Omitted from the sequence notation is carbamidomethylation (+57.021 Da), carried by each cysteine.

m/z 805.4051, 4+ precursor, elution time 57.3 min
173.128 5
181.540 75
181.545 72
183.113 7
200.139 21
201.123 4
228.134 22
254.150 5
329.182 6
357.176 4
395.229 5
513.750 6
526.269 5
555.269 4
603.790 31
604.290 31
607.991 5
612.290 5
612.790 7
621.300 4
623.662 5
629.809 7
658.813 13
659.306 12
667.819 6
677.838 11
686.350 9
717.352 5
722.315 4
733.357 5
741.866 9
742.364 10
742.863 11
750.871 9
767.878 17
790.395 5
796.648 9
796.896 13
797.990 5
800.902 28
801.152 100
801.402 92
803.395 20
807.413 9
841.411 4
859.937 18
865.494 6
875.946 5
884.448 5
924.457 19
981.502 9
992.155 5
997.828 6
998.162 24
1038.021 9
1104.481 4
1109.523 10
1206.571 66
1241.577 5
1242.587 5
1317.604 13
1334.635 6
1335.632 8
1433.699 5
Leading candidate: QVMEEKLNATNIELATVQPGQNFHMFTK [0.99]
Modifications: none
Monoisotopic mass: 3217.5900 Da
Precursor error: +0.4 ppm
Share of listed intensity explained: 70%
Bonds covered: 13 of 27
Protein match: Proteasome subunit alpha type-5 (PSMA5, P28066)
Protein's organism: Homo sapiens
Interpreted peaks: internal TV-28 at 173.128; internal TV-18 at 183.113; a2 at 200.139; internal TV at 201.123; b2 at 228.134; internal TNI at 329.182; internal NIE at 357.176; y3 at 395.229; b9-17^2 at 513.750; y4 at 526.269; y9^2 at 555.269; y10^2 at 603.790; y10^2 isotope at 604.290; b11-17^2 at 621.300; b11^2 at 629.809; y11-18^2 at 658.813; y11-17^2 at 659.306; y11^2 at 667.819; b12-17^2 at 677.838; b12^2 at 686.350; y12^2 at 717.352; b13-18^2 at 741.866; b13-17^2 at 742.364; b13-17^2 isotope at 742.863; b13^2 at 750.871; y13^2 at 767.878; p-18^4 at 800.902; p-17^4 at 801.152; p-17^4 isotope at 801.402; y14^2 at 803.395; b14^2 at 807.413; b7-17 at 841.411; y15^2 at 859.937; b16-18^2 at 884.448; y26^3 at 997.828; y18^2 at 1038.021; y9 at 1109.523; y10 at 1206.571; b11-17 at 1241.577; b11-17 isotope at 1242.587; y11-17 at 1317.604; y11 at 1334.635; y11 isotope at 1335.632; y12 at 1433.699

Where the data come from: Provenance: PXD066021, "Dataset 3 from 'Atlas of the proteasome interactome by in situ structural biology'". The biological material was derived from Homo sapiens. Proteasomes in HCT116 cells with a biotin-tagged RPN11 subunit were crosslinked in situ with SDA and UV light. Crosslinked proteasomes were pulled down and analysed by crosslinking mass spectrometry to map interactions. Crosslinked peptides were enriched by size-exclusion and strong cation exchange fractionation. The sample: strain: HCT116; material: cells; genotype: RPN11 biotin-TEV tagged knock-in; treatment: in situ SDA UV crosslinking. Proteins were proteolysed with trypsin. These spectra were measured on Orbitrap Eclipse.